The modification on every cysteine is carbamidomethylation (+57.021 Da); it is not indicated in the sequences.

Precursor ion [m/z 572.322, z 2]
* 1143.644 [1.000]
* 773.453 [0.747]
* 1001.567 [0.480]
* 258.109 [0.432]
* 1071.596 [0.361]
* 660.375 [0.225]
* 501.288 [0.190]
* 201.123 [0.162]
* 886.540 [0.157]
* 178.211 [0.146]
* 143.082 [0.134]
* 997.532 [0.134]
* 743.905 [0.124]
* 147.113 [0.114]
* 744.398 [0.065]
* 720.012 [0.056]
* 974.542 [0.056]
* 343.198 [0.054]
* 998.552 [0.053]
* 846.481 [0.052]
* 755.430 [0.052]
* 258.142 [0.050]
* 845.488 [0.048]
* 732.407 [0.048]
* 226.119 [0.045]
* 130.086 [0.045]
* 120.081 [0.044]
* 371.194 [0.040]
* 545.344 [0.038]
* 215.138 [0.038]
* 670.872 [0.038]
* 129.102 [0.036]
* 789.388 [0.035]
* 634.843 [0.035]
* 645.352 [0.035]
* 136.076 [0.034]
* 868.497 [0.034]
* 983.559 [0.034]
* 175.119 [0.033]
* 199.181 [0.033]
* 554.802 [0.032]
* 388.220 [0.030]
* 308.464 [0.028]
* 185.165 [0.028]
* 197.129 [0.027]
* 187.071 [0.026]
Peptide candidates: {"AADILDRIEK": "99%"}
Theoretical neutral mass: 1142.6295 Da
Bond coverage: 7 of 9
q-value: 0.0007
Source protein: Pre-mRNA-processing factor 39 isoform X1 (LOC113504863, A0A7E5WSK8)
Protein's organism: Trichoplusia ni
Order taken from the database: R7-I8
Explained peaks:
m/z 129.102: y1-18
m/z 130.086: y1-17
m/z 143.082: b2
m/z 147.113: y1
m/z 187.071: int(AD)
m/z 258.109: b3
m/z 258.142: y2-18
m/z 343.198: a4
m/z 371.194: b4
m/z 501.288: y8^2
m/z 545.344: y4
m/z 660.375: y5
m/z 773.453: y6
m/z 868.497: b8
m/z 886.540: y7
m/z 983.559: y8-18
m/z 997.532: b9
m/z 1001.567: y8
m/z 1143.644: p

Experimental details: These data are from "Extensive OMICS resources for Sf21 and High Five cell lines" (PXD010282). The study covers Spodoptera frugiperda and Trichoplusia ni. Recorded for this sample: strain: High Five; material: cells; extract: tryptic peptides, high pH reversed-phase prefractionated; method: MaxQuant Andromeda peak list, HCD FTMS. The protease used was trypsin. The software merged each recognised isotope cluster into one peak at charge 1.